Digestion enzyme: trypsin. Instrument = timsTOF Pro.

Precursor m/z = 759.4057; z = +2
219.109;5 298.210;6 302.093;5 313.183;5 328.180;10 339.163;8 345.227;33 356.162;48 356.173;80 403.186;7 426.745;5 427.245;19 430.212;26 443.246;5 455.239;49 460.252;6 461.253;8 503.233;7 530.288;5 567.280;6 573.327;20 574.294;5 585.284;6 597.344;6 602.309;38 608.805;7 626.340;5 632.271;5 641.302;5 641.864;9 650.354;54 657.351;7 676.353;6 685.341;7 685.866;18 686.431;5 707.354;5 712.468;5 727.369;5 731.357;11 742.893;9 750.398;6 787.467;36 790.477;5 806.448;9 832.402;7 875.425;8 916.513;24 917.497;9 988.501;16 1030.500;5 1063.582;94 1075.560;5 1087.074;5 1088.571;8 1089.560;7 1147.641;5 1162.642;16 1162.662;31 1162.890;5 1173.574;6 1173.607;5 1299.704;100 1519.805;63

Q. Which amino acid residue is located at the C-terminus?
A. R = arginine.

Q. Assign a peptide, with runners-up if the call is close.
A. FAHVFETLLDAVR
Match confidence: 0.99

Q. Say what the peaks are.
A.
b2 219.11
a3 328.18
y3 345.23
b3 356.17
a4 427.25
b4 455.24
y4 460.25
y5 573.33
b5 602.31
y11²⁺ 650.35
y12²⁺ 685.87
y6 686.43
b6 731.36
p-H2O²⁺ 750.40
y7 787.47
b7 832.40
y8 916.51
y9 1063.58
y10 1162.64
b10 1173.61
y11 1299.70

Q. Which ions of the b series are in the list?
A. b2, b3, b4, b5, b6, b7 and b10.

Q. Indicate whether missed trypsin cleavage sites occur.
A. No missed sites.